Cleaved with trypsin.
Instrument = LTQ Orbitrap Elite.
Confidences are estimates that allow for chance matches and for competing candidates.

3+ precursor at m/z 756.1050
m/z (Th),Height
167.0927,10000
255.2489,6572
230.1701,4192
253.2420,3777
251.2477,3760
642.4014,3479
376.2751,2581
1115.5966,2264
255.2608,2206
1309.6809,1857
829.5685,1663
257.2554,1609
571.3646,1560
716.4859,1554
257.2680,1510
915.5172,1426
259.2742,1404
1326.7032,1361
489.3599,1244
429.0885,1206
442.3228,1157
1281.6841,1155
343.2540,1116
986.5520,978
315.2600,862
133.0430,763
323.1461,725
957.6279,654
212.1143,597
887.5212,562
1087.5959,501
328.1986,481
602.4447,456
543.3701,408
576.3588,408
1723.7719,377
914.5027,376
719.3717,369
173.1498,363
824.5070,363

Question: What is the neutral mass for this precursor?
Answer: 2265.293 Da, from (m/z − 1.00728) × 3.

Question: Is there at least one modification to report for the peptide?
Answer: Yes. Reportable: a TMT 6/10/11-plex tag on the N-terminus, carbamidomethylation on C6, carbamidomethylation on H9 and a TMT 6/10/11-plex tag on K15.

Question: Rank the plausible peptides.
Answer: [TMT6plex]-LVEALC[Carbamidomethyl]AEH[Carbamidomethyl]QINLIK[TMT6plex]
Confidence: 90%

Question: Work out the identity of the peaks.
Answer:
y1	376.2751
y2	489.3599
y3	602.4447
y4	716.4859
y5	829.5685
y6	957.6279
y7^2	576.3588
b1	343.2540
b2	442.3228
b3	571.3646
b4	642.4014
b6	915.5172
b7	986.5520
b8	1115.5966
b9	1309.6809
b10^2	719.3717
a1	315.2600
a3	543.3701
a6	887.5212
a8	1087.5959
a9	1281.6841
Imm-C(cam)	133.0430
whole tag	230.1701